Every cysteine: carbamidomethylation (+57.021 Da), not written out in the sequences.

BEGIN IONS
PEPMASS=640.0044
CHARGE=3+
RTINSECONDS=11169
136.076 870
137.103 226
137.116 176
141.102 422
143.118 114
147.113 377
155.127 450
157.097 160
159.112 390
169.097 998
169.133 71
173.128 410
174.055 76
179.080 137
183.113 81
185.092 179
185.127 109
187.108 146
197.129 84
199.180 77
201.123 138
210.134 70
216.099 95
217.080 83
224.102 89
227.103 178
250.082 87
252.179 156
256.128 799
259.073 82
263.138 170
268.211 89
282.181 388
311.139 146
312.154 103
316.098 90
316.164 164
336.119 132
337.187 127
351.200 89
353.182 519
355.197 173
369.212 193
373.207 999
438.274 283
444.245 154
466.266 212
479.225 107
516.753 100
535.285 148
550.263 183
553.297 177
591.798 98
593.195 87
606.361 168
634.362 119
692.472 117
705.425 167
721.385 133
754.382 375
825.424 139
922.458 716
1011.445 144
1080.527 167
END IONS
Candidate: PSPAISVSVSAPAFYAPQ(+0.98)K
Confidence: 0.99
Elemental formula: C89H136N20O27 | Precursor error: +1.6 ppm | Cleavages seen: 11 of 18 | Taxon: Homo sapiens | Residues the ladder does not order: P1-S2, P3-A4, V7-V9, S10-A11, F14-Y15, P17-Q18
Marked peaks: Imm-Y 136.08 | y(1) 147.11 | a(2) 157.10 | b(2) 185.09 | y(3)²⁺ 187.11 | int. SPA 256.13 | int. PAI 282.18 | int. PAF 316.16 | b(4) 353.18 | y(3)-H2O 355.20 | int. SPAI 369.21 | y(3) 373.21 | a(5) 438.27 | y(4) 444.25 | b(5) 466.27 | int. PAFY 479.23 | b(6)-H2O 535.29 | int. PAFYA 550.26 | b(6) 553.30 | b(7)-H2O 634.36 | b(8)-H2O 721.39 | y(6) 754.38 | y(7) 825.42 | y(8) 922.46 | y(10) 1080.53

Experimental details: Species sampled: Homo sapiens. Sample conditions: material: ectopic endometriotic stromal cells; method: SILAC spike-in standard, Q Exactive LC-MS/MS. Digestion of the proteins employed trypsin. Fragment ions were generated by HCD.